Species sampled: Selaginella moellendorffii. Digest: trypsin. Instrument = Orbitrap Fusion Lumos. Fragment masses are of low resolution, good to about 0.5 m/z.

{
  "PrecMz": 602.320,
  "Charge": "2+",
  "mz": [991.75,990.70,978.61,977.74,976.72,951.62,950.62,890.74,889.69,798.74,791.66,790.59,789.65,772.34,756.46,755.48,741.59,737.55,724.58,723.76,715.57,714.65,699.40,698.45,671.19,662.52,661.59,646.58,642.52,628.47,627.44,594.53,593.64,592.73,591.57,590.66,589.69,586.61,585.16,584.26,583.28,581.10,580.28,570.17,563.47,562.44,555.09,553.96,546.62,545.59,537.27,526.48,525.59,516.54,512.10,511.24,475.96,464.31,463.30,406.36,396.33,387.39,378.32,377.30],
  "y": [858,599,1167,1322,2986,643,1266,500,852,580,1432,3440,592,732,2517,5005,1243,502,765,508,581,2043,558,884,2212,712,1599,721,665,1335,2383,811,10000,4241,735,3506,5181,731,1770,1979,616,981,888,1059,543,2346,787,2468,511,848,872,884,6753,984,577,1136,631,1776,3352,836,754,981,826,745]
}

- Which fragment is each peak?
  - 396.33: b4-H2O
- 406.36: y4
- 463.30: y5
- 562.44: y6
- 563.47: y6+i
- 593.64: prec-H2O^2
- 642.52: b6
- 661.59: y7
- 662.52: y7+i
- 724.58: b7-NH3
- 741.59: b7
- 790.59: y8
- 791.66: y8+i
- 798.74: b8
- 889.69: y9
- 890.74: y9+i
- 976.72: y10
- 977.74: y10+i

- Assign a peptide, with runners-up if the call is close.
  INSVEVVGSGSR (confidence 99%)

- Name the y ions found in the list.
  y4, y5, y6, y7, y8, y9 and y10.

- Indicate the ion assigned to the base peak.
  The annotation at m/z 593.64 is prec-H2O^2, which stands for the whole peptide after loss of water.